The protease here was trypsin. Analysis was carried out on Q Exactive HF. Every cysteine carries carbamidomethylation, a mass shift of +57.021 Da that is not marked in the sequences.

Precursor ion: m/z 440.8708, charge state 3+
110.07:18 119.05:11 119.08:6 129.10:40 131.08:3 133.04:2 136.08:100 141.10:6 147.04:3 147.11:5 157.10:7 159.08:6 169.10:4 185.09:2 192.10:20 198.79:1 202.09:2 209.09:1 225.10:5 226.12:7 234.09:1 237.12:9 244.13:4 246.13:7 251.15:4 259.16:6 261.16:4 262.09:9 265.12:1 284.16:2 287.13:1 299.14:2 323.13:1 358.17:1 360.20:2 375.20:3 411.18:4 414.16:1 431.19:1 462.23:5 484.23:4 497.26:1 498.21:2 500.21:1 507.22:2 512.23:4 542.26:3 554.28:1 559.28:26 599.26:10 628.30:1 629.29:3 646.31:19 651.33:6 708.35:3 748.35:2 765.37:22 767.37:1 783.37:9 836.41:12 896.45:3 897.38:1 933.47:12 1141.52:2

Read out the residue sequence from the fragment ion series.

Precursor m/z = 440.8708, charge = 3+, neutral mass = 1319.591 Da.

y series, C-terminal end first, starting from the mass of water plus a proton (19.018):
y1 147.11: +128.09 = K
y2 261.16: +114.05 = N
y3 375.20: +114.04 = N
y4 462.23: +87.03 = S
y5 559.28: +97.05 = P
y6 646.31: +87.03 = S
y7 783.37: +137.06 = H
y8 896.45: +113.08 = L/I
MH+ minus the last y ion: 424.15 = an unassigned stretch

Together the steps give (424.15 Da)LHSPSNNK, with each open stretch written as its mass. Leu and Ile weigh the same, so both are written L.

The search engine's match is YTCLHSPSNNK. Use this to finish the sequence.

YTC(+57.02) weighs 424.142, for the gap of 424.15.
Whole peptide: calculated 1319.593 Da, measured 1319.591.

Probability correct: 0.99
Assigned peaks: 110.07 -> imm(H); 129.10 -> y1-H2O; 131.08 -> y2++; 133.04 -> imm(C(cam)); 136.08 -> imm(Y); 147.11 -> y1; 185.09 -> SP internal; 225.10 -> HS internal; 234.09 -> TC-CO internal; 237.12 -> a2; 244.13 -> y2-NH3; 251.15 -> LH internal; 261.16 -> y2; 262.09 -> TC internal; 265.12 -> b2; 299.14 -> PSN internal; 358.17 -> y3-NH3; 375.20 -> y3; 411.18 -> CLH internal; 462.23 -> y4; 498.21 -> CLHS internal; 512.23 -> TCLH internal; 542.26 -> y5-NH3; 559.28 -> y5; 628.30 -> y6-H2O; 629.29 -> y6-NH3; 646.31 -> y6; 783.37 -> y7; 896.45 -> y8
Likely interfering peptide: GVSAAPAGGPGHANR/3 at m/z 440.22, with 157.10 -> b2; 360.20 -> y3; 497.26 -> y4; 554.28 -> y5; 651.33 -> y6; 708.35 -> y7; 765.37 -> y8; 836.41 -> y9; 933.47 -> y10